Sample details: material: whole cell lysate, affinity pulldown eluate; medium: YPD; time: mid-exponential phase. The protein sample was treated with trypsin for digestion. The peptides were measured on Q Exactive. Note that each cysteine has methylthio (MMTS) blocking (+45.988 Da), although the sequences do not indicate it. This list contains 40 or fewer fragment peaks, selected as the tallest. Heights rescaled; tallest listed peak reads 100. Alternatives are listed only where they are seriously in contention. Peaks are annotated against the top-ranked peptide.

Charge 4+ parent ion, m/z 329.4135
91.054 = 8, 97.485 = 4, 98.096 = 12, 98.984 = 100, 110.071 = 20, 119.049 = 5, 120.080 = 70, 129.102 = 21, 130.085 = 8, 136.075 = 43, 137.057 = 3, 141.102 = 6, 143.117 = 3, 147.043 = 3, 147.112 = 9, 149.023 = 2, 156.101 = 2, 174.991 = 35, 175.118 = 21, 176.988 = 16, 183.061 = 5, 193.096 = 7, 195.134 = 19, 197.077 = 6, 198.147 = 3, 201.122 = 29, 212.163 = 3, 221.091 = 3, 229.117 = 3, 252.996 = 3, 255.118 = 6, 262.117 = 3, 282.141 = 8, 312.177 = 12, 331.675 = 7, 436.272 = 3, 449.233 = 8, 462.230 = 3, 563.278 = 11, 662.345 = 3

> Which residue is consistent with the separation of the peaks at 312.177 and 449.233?
The interval measures 137.056 and matches histidine (H), residue mass 137.059.

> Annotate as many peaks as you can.
imm H = 110.071 | imm F = 120.080 | imm Y = 136.075 | y1 = 175.118 | internal YG-CO = 193.096 | a2 = 201.122 | internal YG = 221.091 | b2 = 229.117 | internal GGF = 262.117 | y4²⁺ = 282.141 | y2 = 312.177 | y5²⁺ = 331.675 | y3 = 449.233 | y8²⁺ = 462.230 | y4 = 563.278 | y5 = 662.345

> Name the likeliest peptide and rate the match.
DIYGGFVNHHR (near certain)

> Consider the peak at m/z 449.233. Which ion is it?
m/z: 449.233 | Ion: y3 | Description: the last 3 residues (HHR), charge 1+

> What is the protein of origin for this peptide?
Chitin synthase 1 (CHS1, P08004), residues 91 to 101.

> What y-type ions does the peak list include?
y1, y2, y3, y4, y5 and y8.

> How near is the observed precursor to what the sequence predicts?
Using the theoretical m/z of 329.4139, one obtains an error of -1.2 ppm.